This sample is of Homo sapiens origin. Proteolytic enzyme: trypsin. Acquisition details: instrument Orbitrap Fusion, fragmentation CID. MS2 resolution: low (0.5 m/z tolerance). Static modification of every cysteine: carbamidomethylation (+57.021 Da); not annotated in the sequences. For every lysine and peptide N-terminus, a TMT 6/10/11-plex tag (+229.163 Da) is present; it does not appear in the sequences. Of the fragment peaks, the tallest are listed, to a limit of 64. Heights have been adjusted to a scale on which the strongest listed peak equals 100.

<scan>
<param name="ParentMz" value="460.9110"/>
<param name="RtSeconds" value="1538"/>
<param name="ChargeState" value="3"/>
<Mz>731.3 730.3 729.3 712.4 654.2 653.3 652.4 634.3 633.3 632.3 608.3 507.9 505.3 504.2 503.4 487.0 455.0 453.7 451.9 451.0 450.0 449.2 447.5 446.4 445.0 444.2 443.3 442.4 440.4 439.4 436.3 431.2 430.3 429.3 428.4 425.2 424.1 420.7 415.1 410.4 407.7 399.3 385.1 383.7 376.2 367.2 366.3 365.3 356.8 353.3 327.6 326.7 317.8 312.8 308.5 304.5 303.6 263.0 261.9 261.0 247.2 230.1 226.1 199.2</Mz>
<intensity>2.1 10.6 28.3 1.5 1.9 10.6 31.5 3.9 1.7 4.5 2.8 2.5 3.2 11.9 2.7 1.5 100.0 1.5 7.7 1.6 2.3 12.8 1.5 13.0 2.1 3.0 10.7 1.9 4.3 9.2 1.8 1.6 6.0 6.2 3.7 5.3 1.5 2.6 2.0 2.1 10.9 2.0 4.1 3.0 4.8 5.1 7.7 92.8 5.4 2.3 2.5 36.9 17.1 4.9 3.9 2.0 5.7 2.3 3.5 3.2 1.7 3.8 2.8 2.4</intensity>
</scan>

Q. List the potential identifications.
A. HSPTPQQSNR
ID confidence: 99%
Competing matches: none

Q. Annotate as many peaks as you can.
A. 317.8 is b4-H2O++, 326.7 is b4++, 365.3 is y6++, 376.2 is y3, 439.4 is b6++, 455.0 is precursor-H2O+++, 504.2 is y4, 505.3 is y4 13C, 507.9 is y9++, 632.3 is y5, 633.3 is y5 13C, 634.3 is b4-H2O, 652.4 is b4, 653.3 is b4 13C, 729.3 is y6, 730.3 is y6 13C

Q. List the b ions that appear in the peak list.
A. b4 and b6.